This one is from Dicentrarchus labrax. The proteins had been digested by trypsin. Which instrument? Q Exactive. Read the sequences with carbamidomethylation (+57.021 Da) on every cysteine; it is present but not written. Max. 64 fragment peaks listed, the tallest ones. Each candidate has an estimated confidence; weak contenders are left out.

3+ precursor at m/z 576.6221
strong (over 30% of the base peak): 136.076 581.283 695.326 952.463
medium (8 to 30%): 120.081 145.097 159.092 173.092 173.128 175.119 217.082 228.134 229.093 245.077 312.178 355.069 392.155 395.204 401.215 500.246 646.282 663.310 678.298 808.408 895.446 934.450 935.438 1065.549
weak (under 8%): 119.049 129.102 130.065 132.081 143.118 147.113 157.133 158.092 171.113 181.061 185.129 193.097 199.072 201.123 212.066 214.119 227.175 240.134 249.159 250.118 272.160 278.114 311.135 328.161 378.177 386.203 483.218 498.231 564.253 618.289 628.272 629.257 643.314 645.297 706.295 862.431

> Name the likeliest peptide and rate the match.
TAVNNYIGSLNWGYR
Est. probability: 99%

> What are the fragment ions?
136.076	Imm-Y
143.118	int(AV-CO)
145.097	a2
158.092	y1-NH3
159.092	Imm-W
171.113	int(AV)
173.092	b2
173.128	int(SL-CO)
175.119	y1
201.123	int(SL)
214.119	int(VN)
228.134	int(LN)
229.093	int(NN)
250.118	int(NY-CO)
272.160	b3
278.114	int(NY)
328.161	int(VNN)
378.177	y3-NH3
386.203	b4
392.155	int(NNY)
395.204	y3
483.218	b5-NH3
500.246	b5
564.253	y4-NH3
581.283	y4
645.297	b6-H2O
646.282	b6-NH3
663.310	b6
678.298	y5-NH3
695.326	y5
808.408	y6
895.446	y7
934.450	y8-H2O
935.438	y8-NH3
952.463	y8
1065.549	y9

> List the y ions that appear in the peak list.
y1, y3, y4, y5, y6, y7, y8 and y9.

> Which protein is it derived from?
thioredoxin-disulfide reductase (NADPH) (A0A8C4EYU6), residues 229 to 243; the same sequence is also encoded elsewhere (other genes: 10).

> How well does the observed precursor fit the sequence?
The calculated value is m/z 576.6215, and the resulting error is +1.0 ppm.

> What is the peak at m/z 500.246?
That peak, m/z 500.246, is b5: the first 5 residues (TAVNN), charge 1+.